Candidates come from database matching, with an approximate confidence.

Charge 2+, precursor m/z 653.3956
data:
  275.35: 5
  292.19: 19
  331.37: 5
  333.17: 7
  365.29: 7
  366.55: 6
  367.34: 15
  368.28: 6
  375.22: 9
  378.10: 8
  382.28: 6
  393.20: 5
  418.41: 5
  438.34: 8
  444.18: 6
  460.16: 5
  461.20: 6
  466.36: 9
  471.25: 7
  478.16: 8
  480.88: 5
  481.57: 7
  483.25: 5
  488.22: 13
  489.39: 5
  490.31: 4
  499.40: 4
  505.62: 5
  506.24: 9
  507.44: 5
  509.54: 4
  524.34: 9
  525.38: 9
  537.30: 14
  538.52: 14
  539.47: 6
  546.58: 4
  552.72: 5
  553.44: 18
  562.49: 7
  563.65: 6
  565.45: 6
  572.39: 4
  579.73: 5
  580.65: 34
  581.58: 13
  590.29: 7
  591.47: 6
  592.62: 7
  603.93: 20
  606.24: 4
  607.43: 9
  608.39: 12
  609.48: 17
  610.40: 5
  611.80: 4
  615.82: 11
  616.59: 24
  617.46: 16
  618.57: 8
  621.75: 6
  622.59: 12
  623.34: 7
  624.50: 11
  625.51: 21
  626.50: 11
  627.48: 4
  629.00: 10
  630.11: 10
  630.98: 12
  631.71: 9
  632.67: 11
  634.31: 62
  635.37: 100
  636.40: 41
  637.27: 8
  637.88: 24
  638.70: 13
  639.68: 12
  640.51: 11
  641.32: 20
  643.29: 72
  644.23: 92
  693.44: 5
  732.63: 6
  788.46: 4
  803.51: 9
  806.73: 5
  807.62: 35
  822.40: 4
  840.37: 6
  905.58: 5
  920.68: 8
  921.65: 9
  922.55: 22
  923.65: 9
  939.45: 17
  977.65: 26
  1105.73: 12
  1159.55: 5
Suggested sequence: VTGAGINQVVTLK(+6)
Estimated probability: 0.99
Modified residues: a heavy SILAC label on K13
Monoisotopic mass: 1304.7759 Da
Mass error: +0.5 ppm
Explained intensity: 25%
Bond coverage: 9 of 12
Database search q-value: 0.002
Measured neutral mass: 1304.777 Da
Residues whose order the peaks leave open: G3-A4, T11-K13
Matched peaks:
* 367.34 = y3
* 466.36 = y4
* 499.40 = b6
* 553.44 = y11 2+
* 565.45 = y5
* 603.93 = y12 2+
* 644.23 = p-H2O 2+
* 693.44 = y6
* 807.62 = y7
* 822.40 = b9-H2O
* 840.37 = b9
* 920.68 = y8
* 921.65 = b10-H2O
* 922.55 = b10-NH3
* 923.65 = b10-NH3 13C
* 939.45 = b10
* 977.65 = y9
* 1105.73 = y11

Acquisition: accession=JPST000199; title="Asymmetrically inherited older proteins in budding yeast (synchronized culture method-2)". The sample under study is from Saccharomyces cerevisiae. Conditions of this sample: run type: fraction series; material: mother cells; time: one synchronized cell cycle from virgin G1 cells; fraction: 22. The digestion used trypsin. Source instrument: LTQ Orbitrap. Expect fragment mass errors of up to 0.5 m/z.